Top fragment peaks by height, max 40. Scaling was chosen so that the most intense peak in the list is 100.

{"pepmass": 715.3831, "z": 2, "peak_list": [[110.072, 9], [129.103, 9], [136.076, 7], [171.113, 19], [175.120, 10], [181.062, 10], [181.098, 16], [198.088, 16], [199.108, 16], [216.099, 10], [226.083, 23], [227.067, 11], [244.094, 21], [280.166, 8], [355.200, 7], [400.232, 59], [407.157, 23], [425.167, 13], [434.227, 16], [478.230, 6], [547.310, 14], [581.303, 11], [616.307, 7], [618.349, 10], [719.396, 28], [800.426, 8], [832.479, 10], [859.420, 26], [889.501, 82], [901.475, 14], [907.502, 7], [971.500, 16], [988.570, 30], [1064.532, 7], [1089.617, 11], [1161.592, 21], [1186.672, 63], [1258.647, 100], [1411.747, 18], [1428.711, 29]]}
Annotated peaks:
* 434.23 = y4+
* 547.31 = y5+
* 618.35 = y6+
* 719.40 = y7+
* 832.48 = y8+
* 889.50 = y9+
* 988.57 = y10+
* 1089.62 = y11+
* 1186.67 = y12+
* 244.09 = b2+
* 129.10 = y1-H2O+
* 226.08 = b2-H2O+
* 227.07 = b2-NH3+
* 425.17 = b4-NH3+
* 216.10 = a2+
* 171.11 = int GI
* 181.10 = int PT-H2O
* 199.11 = int PT
* 355.20 = int PTVG
Interpretation: QDPTVGITALGTEK (firm, 99%)
Formula: C61H104N16O23 | Calculated monoisotopic mass: 1428.7460 Da | Share of listed intensity explained: 50% | Bond coverage: 9 of 13 | Neutral mass: 1428.752 Da

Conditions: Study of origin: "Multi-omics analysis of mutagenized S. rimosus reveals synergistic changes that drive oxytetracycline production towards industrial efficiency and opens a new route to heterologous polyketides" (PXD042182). Taxonomy: Streptomyces rimosus subsp. rimosus. Conditions of this sample: material: cells. The enzyme used for digestion was trypsin. Note that the instrument was Q Exactive HF. Multiply charged fragments may be listed at their singly charged m/z, since the data were charge-deconvoluted.